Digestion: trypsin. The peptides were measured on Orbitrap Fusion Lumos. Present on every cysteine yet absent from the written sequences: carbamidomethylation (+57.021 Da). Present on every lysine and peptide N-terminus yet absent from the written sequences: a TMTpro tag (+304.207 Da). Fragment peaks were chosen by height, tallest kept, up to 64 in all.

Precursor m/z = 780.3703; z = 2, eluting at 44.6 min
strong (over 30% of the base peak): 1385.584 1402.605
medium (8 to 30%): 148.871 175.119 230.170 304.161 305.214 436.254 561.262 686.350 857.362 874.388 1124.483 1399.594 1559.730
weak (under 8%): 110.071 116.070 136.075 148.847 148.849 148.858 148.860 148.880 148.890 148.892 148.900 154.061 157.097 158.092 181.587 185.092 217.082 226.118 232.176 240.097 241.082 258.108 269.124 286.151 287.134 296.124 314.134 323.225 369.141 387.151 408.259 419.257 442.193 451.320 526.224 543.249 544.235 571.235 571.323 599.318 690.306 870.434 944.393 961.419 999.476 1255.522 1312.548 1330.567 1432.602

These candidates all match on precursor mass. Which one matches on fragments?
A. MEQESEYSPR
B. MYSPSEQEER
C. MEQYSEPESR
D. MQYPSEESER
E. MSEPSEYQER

Answer: B

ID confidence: 0.99
Labelled peaks: 136.075 is immonium Y, 158.092 is y1-NH3, 175.119 is y1, 286.151 is y2-H2O, 287.134 is y2-NH3, 296.124 is internal PSE-H2O, 304.161 is y2, 305.214 is whole tag, 314.134 is internal PSE, 369.141 is internal EQE-H2O, 387.151 is internal EQE, 408.259 is a1, 436.254 is b1, 442.193 is internal PSEQ, 543.249 is y4-H2O, 544.235 is y4-NH3, 561.262 is y4, 571.235 is internal PSEQE, 571.323 is a2, 599.318 is b2, 686.350 is b3, 690.306 is y5, 857.362 is y7-NH3, 870.434 is b5, 874.388 is y7, 944.393 is y8-NH3, 961.419 is y8, 999.476 is b6, 1124.483 is y9, 1559.730 is p